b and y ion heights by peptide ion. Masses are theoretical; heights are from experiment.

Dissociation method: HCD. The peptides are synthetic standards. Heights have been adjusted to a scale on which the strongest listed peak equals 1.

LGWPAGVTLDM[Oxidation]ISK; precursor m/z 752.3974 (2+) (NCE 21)
{574.305, 1.00} = y(11)++, {1147.603, 0.44} = y(11), {357.192, 0.26} = b(3), {667.345, 0.24} = y(12)++, {823.423, 0.14} = y(7)
{979.513, 0.10} = y(9), {681.372, 0.07} = b(7), {525.282, 0.06} = b(5), {1050.550, 0.06} = y(10), {454.245, 0.04} = b(4)
{234.145, 0.03} = y(2), {582.303, 0.03} = b(6), {609.291, 0.03} = y(5), {722.375, 0.03} = y(6), {922.491, 0.03} = y(8)
{147.113, 0.02} = y(1), {494.264, 0.02} = y(4), {695.855, 0.02} = y(13)++

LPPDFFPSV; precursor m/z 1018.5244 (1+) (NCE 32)
{717.361, 1.00} = b(6), {905.440, 0.94} = y(8), {302.171, 0.29} = y(3), {570.292, 0.28} = b(5), {211.144, 0.26} = b(2)
{449.239, 0.18} = y(4), {808.388, 0.09} = y(7), {423.224, 0.06} = b(4), {205.118, 0.04} = y(2)

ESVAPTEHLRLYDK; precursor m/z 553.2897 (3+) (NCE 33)
{636.341, 1.00} = y(10)++, {671.859, 0.36} = y(11)++, {587.814, 0.19} = y(9)++, {537.291, 0.07} = y(8)++, {147.113, 0.06} = y(1)
{217.082, 0.06} = b(2), {721.394, 0.06} = y(12)++, {944.531, 0.06} = y(7), {262.140, 0.05} = y(2), {807.472, 0.05} = y(6)
{1073.574, 0.05} = y(8), {472.769, 0.04} = y(7)++, {694.388, 0.04} = y(5), {1174.621, 0.04} = y(9), {316.150, 0.03} = b(3)
{538.287, 0.02} = y(4), {1271.674, 0.01} = y(10)

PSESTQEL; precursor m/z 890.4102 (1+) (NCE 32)
{314.135, 1.00} = b(3), {401.167, 0.72} = b(4), {185.092, 0.47} = b(2), {759.316, 0.46} = b(7), {630.273, 0.45} = b(6)
{502.214, 0.27} = b(5), {389.203, 0.15} = y(3), {490.251, 0.15} = y(4), {132.102, 0.12} = y(1), {261.145, 0.12} = y(2)

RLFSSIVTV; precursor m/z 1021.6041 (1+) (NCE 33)
{904.525, 1.00} = b(8), {803.477, 0.74} = b(7), {591.325, 0.67} = b(5), {704.409, 0.52} = b(6), {504.293, 0.41} = b(4)
{270.192, 0.30} = b(2), {219.134, 0.28} = y(2)

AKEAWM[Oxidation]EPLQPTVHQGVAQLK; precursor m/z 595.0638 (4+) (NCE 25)
{589.338, 1.00} = y(11)++, {758.436, 0.35} = y(14)++, {505.960, 0.26} = y(14)+++, {862.376, 0.16} = b(7), {480.218, 0.14} = b(8)++
{653.367, 0.14} = y(12)++, {586.298, 0.12} = b(5), {431.692, 0.07} = b(7)++, {600.790, 0.07} = b(10)++, {733.334, 0.07} = b(6)
{1177.669, 0.07} = y(11), {147.113, 0.05} = y(1), {200.139, 0.05} = b(2), {367.171, 0.05} = b(6)++, {393.228, 0.05} = y(11)+++
{400.219, 0.05} = b(4), {440.754, 0.05} = y(8)++, {536.760, 0.05} = b(9)++, {615.382, 0.05} = y(6), {709.909, 0.05} = y(13)++
{1072.513, 0.05} = b(9), {540.812, 0.02} = y(10)++, {822.957, 0.02} = y(15)++

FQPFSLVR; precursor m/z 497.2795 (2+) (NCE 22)
{718.425, 1.00} = y(6), {276.134, 0.49} = b(2), {359.716, 0.30} = y(6)++, {474.303, 0.01} = y(4), {621.372, 0.01} = y(5)